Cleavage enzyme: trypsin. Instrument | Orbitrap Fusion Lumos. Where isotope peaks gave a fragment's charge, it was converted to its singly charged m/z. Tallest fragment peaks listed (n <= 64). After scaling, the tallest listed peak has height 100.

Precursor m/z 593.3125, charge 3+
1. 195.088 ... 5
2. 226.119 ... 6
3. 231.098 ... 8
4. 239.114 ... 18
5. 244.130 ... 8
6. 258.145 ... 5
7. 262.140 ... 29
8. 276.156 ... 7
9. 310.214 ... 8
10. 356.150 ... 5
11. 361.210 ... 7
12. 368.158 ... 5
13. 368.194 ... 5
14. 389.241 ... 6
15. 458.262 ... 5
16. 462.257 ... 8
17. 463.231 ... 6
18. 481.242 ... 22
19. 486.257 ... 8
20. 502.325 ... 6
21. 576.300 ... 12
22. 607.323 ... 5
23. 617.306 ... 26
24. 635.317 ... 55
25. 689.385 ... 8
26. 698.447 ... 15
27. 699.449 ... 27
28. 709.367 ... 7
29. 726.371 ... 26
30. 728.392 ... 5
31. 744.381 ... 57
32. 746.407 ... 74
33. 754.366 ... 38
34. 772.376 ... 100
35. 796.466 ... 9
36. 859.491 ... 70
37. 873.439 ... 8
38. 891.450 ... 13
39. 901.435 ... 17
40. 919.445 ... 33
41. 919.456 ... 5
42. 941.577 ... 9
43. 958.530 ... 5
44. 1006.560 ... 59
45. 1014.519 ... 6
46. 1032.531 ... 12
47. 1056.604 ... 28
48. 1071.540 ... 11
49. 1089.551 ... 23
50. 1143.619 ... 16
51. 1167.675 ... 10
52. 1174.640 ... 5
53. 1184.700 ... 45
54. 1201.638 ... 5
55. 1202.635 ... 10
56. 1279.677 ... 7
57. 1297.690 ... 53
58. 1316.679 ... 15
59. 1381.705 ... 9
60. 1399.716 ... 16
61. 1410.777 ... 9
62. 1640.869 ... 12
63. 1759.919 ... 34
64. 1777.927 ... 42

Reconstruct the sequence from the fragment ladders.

Precursor m/z = 593.3125, charge = 3+, neutral mass = 1776.916 Da.

y series, C-terminal residue first, counted from water plus a proton (19.018):
y2 262.140: +243.122 = perhaps D + K, or R + S (order unknown)
y3 361.210: +99.070 = V
y4 462.257: +101.047 = T
y5 576.300: +114.043 = N
y6 689.385: +113.085 = L/I
y7 746.407: +57.022 = G
y8 859.491: +113.084 = L/I
y9 1006.560: +147.069 = F
y10 1143.619: +137.059 = H
y12 1297.690: +154.071 = perhaps G + P (order unknown)
y13 1410.777: +113.087 = L/I
y15 1640.869: +230.092 = perhaps E + T, or M + V (order unknown)
What is left from the last y ion to MH+: 137.05 = H

Reading from the N-terminal end, the b series starts at a proton (1.007):
b2 239.114: +238.107 = perhaps H + T (order unknown)
b3 368.158: +129.044 = E
b4 481.242: +113.084 = L/I
b6 635.317: +154.075 = perhaps G + P (order unknown)
b7 772.376: +137.059 = H
b8 919.445: +147.069 = F
b9 1032.531: +113.086 = L/I
b10 1089.551: +57.020 = G
b11 1202.635: +113.084 = L/I
b12 1316.679: +114.044 = N

Across the two ladders, b 239.114 to the complement of y 1640.869: 101.05 = T

These singly charged ions give only part of the sequence: HTEL[154.075 Da]HFLGLNTV[243.122 Da]. Mass does not tell L from I, so L stands for either.

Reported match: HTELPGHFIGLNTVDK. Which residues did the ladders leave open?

Gap 154.075 -> PG (154.074)
Gap 243.122 -> DK (243.122)
Peptide mass: 1776.916 Da (calculated).

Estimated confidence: 99%
Assignments: 195.088 -> int(GH); 231.098 -> int(TE); 239.114 -> b2; 244.130 -> y2-H2O; 262.140 -> y2; 361.210 -> y3; 368.158 -> b3; 462.257 -> y4; 463.231 -> b4-H2O; 481.242 -> b4; 576.300 -> y5; 607.323 -> a6; 617.306 -> b6-H2O; 635.317 -> b6; 689.385 -> y6; 709.367 -> b13^2+; 728.392 -> y7-H2O; 744.381 -> a7; 746.407 -> y7; 754.366 -> b7-H2O; 772.376 -> b7; 859.491 -> y8; 891.450 -> a8; 901.435 -> b8-H2O; 919.445 -> b8; 1006.560 -> y9; 1014.519 -> b9-H2O; 1032.531 -> b9; 1071.540 -> b10-H2O; 1089.551 -> b10; 1143.619 -> y10; 1174.640 -> a11; 1202.635 -> b11; 1279.677 -> y12-H2O; 1297.690 -> y12; 1316.679 -> b12; 1399.716 -> b13-H2O; 1410.777 -> y13; 1640.869 -> y15; 1777.927 -> p